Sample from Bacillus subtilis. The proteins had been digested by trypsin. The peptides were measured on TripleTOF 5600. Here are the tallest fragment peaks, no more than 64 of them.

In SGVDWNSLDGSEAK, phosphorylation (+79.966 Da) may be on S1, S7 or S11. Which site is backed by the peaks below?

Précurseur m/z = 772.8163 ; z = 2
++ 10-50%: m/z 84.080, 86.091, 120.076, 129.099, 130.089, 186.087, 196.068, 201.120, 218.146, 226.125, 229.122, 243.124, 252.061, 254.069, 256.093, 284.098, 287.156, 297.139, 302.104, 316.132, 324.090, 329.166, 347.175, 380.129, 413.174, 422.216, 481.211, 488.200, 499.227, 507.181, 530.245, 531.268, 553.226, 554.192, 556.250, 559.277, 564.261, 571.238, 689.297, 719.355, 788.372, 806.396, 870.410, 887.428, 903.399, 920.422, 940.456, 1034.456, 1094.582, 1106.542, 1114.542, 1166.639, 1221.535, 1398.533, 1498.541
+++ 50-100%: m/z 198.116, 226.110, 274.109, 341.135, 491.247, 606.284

The modification is on S1: S[Phospho]GVDWNSLDGSEAK. When tested against b3+ at 324.090, y9+ at 920.422 and y11+ at 1221.535, the placement at S1 holds and the placement at S7 does not. For b3+ at 324.090, y5+ at 491.247 and y6+ at 606.284, S1 gives a match and placement on S11 gives none.

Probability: 0.99
Ion assignments: y2+ at 218.15 | y5+ at 491.25 | y6+ at 606.28 | y7+ at 719.36 | y8+ at 806.40 | y9+ at 920.42 | y11+ at 1221.54 | b3+ at 324.09 | b13+ at 1398.53 | y1-NH3+ at 130.09 | y2-NH3+ at 201.12 | y8-H2O+ at 788.37 | y9-NH3+ at 903.40 | imm(K-NH3) at 84.08